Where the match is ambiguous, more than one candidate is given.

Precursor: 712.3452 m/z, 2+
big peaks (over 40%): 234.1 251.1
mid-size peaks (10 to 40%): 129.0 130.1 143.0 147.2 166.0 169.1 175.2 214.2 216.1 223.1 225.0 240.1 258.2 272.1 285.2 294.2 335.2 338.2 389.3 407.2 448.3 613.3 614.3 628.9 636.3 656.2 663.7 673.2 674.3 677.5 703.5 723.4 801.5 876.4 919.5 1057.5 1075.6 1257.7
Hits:
* LHSS[+79.9663]PVSSTLTSK, probability 95%
Modified residues: phosphorylation on S4; Chemical formula: C57H99N16O24P; Calculated monoisotopic mass: 1422.6756 Da; Precursor mass error: +0.2 ppm; Intensity explained: 54%; Backbone bonds with an ion: 10 of 12; Protein's organism: Mus musculus; Precursor neutral mass: 1422.676 Da; Stretches of unproven order: P5-V6, S8-T9
Fragment matches: y1 +K (147.2) | y2 +S (234.1) | y3 +T (335.2) | y4 +L (448.3) | y6 +ST (636.3) | y7 +S (723.4) | y9 +PV (919.5) | y12(2+) +HSS[+79.9663] (656.2) | b2 +LH (251.1) | b3 +S (338.2) | y1-H2O (129.0) | y2-H2O (216.1) | y11-H3PO4 (1075.6) | b4-H3PO4 (407.2) | b8-H3PO4(2+) (389.3) | a2 (223.1) | precursor-H3PO4(2+) (663.7) | precursor-H2O(2+) (703.5)

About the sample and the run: The sample was obtained from Mus musculus. The instrument used was Orbitrap Fusion Lumos. Fragment m/z values are accurate only to about 0.5.